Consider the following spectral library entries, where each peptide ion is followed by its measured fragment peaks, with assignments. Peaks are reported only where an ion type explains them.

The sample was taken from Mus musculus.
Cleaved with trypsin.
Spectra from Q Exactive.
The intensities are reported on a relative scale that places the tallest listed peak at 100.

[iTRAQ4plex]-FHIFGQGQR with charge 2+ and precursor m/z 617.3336
110.071=30.9 [Imm-H]
120.081=13.3 [Imm-F]
145.108=100.0 [cleaved tag]
158.093=14.9 [y1-NH3]
175.119=63.4 [y1]
292.178=13.8 [b1]
303.178=10.7 [y2]
429.237=20.1 [b2]
545.277=16.1 [y5]
692.348=60.0 [y6]
805.432=46.2 [y7]
942.491=42.5 [y8]
Assignment confidence: 99%

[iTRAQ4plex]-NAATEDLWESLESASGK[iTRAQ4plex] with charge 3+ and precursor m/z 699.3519
102.055=15.2 [Imm-E]
145.108=22.9 [cleaved tag]
159.092=100.0 [Imm-W]
291.215=85.1 [y1]
348.236=31.0 [y2]
401.227=13.2 [b3]
435.267=31.1 [y3]
506.305=19.4 [y4]
593.335=30.2 [y5]
722.379=19.2 [y6]
746.343=68.8 [b6]
859.429=62.5 [b7]
922.496=11.0 [y8]
1045.502=10.7 [b8]
Assignment confidence: 99%

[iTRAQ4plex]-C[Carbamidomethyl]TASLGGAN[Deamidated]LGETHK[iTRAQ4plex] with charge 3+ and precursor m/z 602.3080
110.071=21.1 [Imm-H]
141.066=6.0 [int. AS-H2O]
145.109=24.3 [cleaved tag]
159.076=4.8 [int. AS]
173.129=4.4 [int. SL-CO]
183.113=7.4 [int. SL-H2O]
186.087=5.8 [int. GGA]
187.071=11.4 [int. AN[Deamidated]]
201.124=27.6 [int. SL]
214.641=27.7 [y2²⁺]
229.118=5.7 [int. N[Deamidated]L]
239.114=5.8 [int. TH]
244.093=6.2 [int. GAN[Deamidated]]
265.164=19.9 [y3²⁺]
277.145=12.1 [a1]
291.215=100.0 [y1]
301.114=9.8 [int. GGAN[Deamidated]]
305.140=22.6 [b1]
320.680=7.9 [y4-H2O²⁺]
349.191=8.8 [y5-H2O²⁺]
358.197=24.1 [y5²⁺]
406.187=16.3 [b2]
410.263=4.6 [y2-H2O]
414.739=19.3 [y6²⁺]
425.178=5.6 [int. GETH]
428.274=62.7 [y2]
449.230=7.4 [a3]
459.214=5.4 [b3-H2O]
472.252=10.9 [y7²⁺]
477.225=36.5 [b3]
511.311=4.6 [y3-H2O]
529.322=49.3 [y3]
536.262=9.8 [a4]
546.247=62.9 [b4-H2O]
564.257=72.5 [b4]
640.355=5.1 [y4-H2O]
649.347=8.1 [a5]
658.367=10.6 [y4]
659.330=30.7 [b5-H2O]
677.341=15.9 [b5]
697.376=10.7 [y5-H2O]
715.386=73.8 [y5]
734.363=26.4 [b6]
791.385=45.4 [b7]
828.470=21.7 [y6]
862.421=13.9 [b8]
943.497=17.3 [y7]
977.449=24.0 [b9]
1128.576=4.9 [y10]
Assignment confidence: 99%